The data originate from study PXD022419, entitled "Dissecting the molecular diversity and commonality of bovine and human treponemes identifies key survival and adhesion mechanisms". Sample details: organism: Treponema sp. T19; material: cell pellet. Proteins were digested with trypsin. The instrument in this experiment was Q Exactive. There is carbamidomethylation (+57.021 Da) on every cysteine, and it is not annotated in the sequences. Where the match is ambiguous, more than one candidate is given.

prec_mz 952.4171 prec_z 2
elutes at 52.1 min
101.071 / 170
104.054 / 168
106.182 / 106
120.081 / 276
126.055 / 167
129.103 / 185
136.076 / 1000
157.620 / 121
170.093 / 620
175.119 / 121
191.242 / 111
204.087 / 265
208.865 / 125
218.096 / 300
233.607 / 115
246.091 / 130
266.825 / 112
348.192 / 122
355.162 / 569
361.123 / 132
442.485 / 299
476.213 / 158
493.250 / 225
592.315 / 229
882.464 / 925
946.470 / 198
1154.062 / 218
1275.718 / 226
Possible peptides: {"NMDDYFATPEQVQM(+15.99)AK": 0.90}
Theoretical neutral mass: 1902.8128 Da | Mass error: +3.6 ppm | Matched intensity: 51% | From protein: Small ribosomal subunit protein uS9 (rpsI, A0AA87NMR1) | Location: 33-48 | Order not shown by the fragments: N1-M2, D4-T8, P9-Q11, Q13-K16
Annotated peaks:
136.076  Imm-Y
355.162  internal PEQ
218.096  a2
120.081  Imm-F
592.315  y5
493.250  y4
946.470  y8
129.103  y1-H2O
101.071  Imm-Q
104.054  Imm-M
476.213  y4-NH3
361.123  b3
246.091  b2